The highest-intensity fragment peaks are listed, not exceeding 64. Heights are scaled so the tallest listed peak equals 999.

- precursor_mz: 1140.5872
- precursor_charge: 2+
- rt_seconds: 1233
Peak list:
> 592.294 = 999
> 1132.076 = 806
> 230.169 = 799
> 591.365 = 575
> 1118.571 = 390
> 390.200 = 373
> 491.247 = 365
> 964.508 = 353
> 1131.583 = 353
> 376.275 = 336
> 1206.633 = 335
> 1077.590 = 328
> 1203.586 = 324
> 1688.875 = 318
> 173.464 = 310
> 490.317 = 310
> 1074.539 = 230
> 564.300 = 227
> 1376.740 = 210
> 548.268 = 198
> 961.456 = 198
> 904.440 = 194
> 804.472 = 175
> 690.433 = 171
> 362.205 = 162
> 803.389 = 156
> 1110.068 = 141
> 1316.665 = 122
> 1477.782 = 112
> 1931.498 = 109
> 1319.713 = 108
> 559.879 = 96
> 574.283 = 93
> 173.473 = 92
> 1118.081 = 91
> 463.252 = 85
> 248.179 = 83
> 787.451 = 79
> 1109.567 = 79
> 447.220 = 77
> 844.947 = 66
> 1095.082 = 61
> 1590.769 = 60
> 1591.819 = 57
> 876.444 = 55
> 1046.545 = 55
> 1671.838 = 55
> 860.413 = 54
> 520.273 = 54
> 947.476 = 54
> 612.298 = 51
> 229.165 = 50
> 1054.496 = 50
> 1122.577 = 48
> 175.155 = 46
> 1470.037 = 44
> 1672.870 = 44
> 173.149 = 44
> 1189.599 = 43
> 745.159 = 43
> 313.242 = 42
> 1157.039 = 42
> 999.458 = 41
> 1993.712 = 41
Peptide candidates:
1. (tmt)-C(cam)TTPNTGIEIC(cam)NVTNK(tmt) (99%)
Calculated mass: 2279.1655 Da; Precursor error: -2.5 ppm; Matched intensity: 79%; Bonds covered: 15 of 15; From protein: C3H1-type domain-containing protein (CTHT_0018490, G0S2U2); Species: Chaetomium thermophilum; Neutral mass: 2279.160 Da
Fragment assignments:
376.275: y1
490.317: y2
591.365: y3
690.433: y4
804.472: y5
964.508: y6
1077.590: y7
1206.633: y8
1319.713: y9
1376.740: y10
1477.782: y11
1591.819: y12
1688.875: y13
844.947: y13^2
390.200: b1
491.247: b2
592.294: b3
803.389: b5
904.440: b6
961.456: b7
1074.539: b8
1203.586: b9
1316.665: b10
787.451: y5-17
947.476: y6-17
1189.599: y8-17
1671.838: y13-17
574.283: b3-18
362.205: a1
463.252: a2
564.300: a3
876.444: a6
1046.545: a8
1131.583: p-18^2
1132.076: p-17^2
612.298: internal-PNTGIE
230.169: cleaved tag

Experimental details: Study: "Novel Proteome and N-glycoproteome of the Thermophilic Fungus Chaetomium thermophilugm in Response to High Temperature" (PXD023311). Organism: Thermochaetoides thermophila. Sample details: strain: CGMCC 3.17990; material: mycelium; medium: CCM medium; time: 3 days growth; temperature: 30, 50 and 55 °C mixed in one TMT set; fraction: 7. Proteolysis: trypsin. Which instrument and fragmentation? Q Exactive Plus and HCD.